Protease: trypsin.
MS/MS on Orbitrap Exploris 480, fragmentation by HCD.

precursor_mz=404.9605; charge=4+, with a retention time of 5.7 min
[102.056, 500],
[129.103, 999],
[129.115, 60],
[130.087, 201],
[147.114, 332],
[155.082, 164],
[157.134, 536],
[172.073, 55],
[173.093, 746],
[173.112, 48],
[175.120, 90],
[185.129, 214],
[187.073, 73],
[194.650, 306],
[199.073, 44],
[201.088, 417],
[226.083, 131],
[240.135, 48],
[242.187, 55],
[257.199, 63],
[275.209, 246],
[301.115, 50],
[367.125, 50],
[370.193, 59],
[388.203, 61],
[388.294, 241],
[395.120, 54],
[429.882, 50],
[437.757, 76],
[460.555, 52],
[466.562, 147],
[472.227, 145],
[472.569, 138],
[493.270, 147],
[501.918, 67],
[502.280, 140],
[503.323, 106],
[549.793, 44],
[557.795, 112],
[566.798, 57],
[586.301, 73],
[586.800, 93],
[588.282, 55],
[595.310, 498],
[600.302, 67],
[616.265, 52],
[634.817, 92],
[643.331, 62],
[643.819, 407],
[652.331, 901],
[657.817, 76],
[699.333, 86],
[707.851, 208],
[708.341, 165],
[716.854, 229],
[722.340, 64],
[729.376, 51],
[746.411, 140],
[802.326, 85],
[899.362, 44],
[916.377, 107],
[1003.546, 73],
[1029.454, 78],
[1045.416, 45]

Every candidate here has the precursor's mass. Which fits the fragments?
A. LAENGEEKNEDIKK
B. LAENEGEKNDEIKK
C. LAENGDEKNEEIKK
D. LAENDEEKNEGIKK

A: LAENGEEKNEDIKK. The b and y ion matches total 15 for A, 13 for B, 10 for C and 9 for D.

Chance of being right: 0.99
Explained peaks:
102.056  E immonium
129.103  y1-18
130.087  y1-17
147.114  y1
157.134  a2
172.073  internal-NG
173.093  internal-AE-28
185.129  b2
187.073  internal-GE
194.650  y3(2+)
201.088  internal-AE
242.187  internal-IK
257.199  y2-18
275.209  y2
301.115  internal-ENG
388.294  y3
437.757  y7(2+)
493.270  y8-18(2+)
501.918  y13(3+)
502.280  y8(2+)
503.323  y4
557.795  y9-18(2+)
566.798  y9(2+)
586.301  y10-18(2+)
586.800  y10-17(2+)
595.310  y10(2+)
643.331  y11-18(2+)
643.819  y11-17(2+)
652.331  y11(2+)
707.851  y12-18(2+)
708.341  y12-17(2+)
716.854  y12(2+)
729.376  y6-17
746.411  y6
1003.546  y8